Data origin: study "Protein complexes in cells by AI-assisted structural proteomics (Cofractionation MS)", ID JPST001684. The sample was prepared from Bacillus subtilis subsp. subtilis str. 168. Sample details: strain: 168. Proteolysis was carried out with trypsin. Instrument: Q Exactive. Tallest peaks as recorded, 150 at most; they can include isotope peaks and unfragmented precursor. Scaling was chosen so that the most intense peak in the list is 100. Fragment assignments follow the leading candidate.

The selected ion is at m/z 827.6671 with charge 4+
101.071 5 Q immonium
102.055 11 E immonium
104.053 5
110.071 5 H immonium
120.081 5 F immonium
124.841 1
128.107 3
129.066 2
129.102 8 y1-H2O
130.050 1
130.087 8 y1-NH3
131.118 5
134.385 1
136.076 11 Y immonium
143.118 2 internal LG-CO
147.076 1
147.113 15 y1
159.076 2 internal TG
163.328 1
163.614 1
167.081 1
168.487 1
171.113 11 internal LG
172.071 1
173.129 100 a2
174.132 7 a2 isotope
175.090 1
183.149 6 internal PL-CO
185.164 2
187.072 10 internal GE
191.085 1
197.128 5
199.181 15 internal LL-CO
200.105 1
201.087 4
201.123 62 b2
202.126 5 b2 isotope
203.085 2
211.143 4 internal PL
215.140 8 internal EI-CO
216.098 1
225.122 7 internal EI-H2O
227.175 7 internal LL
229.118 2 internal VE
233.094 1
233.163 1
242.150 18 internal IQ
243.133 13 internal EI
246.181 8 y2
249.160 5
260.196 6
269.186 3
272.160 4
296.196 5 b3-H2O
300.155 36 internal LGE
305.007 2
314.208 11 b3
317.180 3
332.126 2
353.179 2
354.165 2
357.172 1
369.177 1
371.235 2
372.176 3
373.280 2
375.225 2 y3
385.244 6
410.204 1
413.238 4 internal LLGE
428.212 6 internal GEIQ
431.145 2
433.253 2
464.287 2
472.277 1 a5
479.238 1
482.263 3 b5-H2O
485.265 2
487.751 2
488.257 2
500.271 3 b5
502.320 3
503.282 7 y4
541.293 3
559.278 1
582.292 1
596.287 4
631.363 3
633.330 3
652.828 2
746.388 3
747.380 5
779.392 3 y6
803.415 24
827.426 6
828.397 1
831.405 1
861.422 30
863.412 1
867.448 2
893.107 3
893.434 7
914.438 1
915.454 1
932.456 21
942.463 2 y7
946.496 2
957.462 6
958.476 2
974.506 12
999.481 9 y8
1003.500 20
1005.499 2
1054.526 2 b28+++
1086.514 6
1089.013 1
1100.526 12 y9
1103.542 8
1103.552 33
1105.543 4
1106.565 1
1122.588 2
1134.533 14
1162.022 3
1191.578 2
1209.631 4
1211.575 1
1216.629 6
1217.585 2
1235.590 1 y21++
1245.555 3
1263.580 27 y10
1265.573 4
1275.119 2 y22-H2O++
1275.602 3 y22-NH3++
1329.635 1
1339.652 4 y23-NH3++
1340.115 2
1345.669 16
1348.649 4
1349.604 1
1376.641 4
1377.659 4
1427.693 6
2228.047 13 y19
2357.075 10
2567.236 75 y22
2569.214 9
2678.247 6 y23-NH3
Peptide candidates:
1) SLLGEIQPLEGSVERGEHIYTGYFEQEVK | 99%
Molecular formula: C148H227N37O49
Calculated mass: 3306.6408 Da
Share of listed intensity explained: 58%
Cleavages seen: 15 of 28
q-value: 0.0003
Precursor neutral mass: 3306.639 Da